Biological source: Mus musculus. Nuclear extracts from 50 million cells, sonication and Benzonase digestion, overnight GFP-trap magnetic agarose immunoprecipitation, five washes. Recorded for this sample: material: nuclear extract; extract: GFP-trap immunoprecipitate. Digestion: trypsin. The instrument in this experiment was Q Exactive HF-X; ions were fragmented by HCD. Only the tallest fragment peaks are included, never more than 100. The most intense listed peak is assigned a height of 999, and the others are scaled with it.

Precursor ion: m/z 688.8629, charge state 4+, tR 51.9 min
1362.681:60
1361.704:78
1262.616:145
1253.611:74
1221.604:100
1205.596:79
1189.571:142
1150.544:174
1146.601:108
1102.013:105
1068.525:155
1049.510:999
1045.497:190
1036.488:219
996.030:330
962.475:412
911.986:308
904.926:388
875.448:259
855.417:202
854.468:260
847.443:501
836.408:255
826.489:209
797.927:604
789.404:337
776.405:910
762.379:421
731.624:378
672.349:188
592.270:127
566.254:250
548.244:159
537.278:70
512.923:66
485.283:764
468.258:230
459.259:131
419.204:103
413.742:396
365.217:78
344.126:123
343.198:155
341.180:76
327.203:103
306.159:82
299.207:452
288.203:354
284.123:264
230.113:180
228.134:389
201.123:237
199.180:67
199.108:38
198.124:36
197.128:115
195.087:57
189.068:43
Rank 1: ELGHEPVPADLGEVRTPEPPESLKR
Assignment confidence: probable
Formula: C120H194N34O40 | Monoisotopic mass: 2751.4192 Da | Precursor error: +1.2 ppm | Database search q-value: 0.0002 | From protein: Myb-related protein B (Mybl2, P48972) | Taxon: Mus musculus | Residues whose order the peaks leave open: E1-E5, P6-V7, P8-A9, G12-E18, P20-R25
Interpreted peaks: 284.12 [internal PAD], 365.22 [y_6²⁺], 413.74 [y_7²⁺], 419.20 [b_4-H2O], 548.24 [b_5-H2O], 566.25 [b_5], 762.38 [b_7], 789.40 [y_14-NH3²⁺], 797.93 [y_14²⁺], 826.49 [y_7], 854.47 [y_15²⁺], 911.99 [y_16²⁺], 996.03 [y_18²⁺], 1045.50 [b_10]
Likely also present: LGGVSSTEELDIR, 2+, precursor 688.36. Ions: 228.13 [b_3], 288.20 [y_2], 327.20 [b_4], 875.45 [y_7], 962.48 [y_8], 1049.51 [y_9], 1205.60 [y_11], 1262.62 [y_12]